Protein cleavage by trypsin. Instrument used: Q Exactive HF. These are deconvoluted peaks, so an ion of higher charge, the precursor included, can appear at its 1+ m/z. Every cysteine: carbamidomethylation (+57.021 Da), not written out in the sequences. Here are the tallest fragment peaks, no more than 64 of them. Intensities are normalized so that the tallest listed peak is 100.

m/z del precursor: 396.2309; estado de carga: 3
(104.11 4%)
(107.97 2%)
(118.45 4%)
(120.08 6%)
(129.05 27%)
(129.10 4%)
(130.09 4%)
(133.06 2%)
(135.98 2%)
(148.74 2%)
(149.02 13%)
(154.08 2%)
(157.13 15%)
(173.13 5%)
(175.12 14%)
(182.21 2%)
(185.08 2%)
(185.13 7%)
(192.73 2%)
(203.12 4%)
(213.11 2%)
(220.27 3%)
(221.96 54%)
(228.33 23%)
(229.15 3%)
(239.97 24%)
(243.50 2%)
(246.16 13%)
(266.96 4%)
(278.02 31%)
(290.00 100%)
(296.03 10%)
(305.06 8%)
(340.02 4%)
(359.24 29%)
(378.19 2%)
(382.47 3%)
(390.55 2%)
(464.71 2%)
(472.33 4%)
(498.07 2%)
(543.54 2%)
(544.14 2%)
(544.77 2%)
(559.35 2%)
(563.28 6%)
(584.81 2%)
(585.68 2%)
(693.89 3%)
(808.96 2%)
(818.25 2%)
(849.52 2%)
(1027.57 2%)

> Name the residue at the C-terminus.
That is arginine (R).

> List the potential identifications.
IALTDNSLIAR
Probability: 0.99

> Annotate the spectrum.
359.24 -> y3, 157.13 -> a2, 175.12 -> y1, 246.16 -> y2, 185.13 -> b2, 472.33 -> y4, 559.35 -> y5

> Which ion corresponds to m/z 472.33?
The ion y4 gives the peak at m/z 472.33; it corresponds to the last 4 residues (LIAR), charge 1+.

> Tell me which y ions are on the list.
y1, y2, y3, y4 and y5.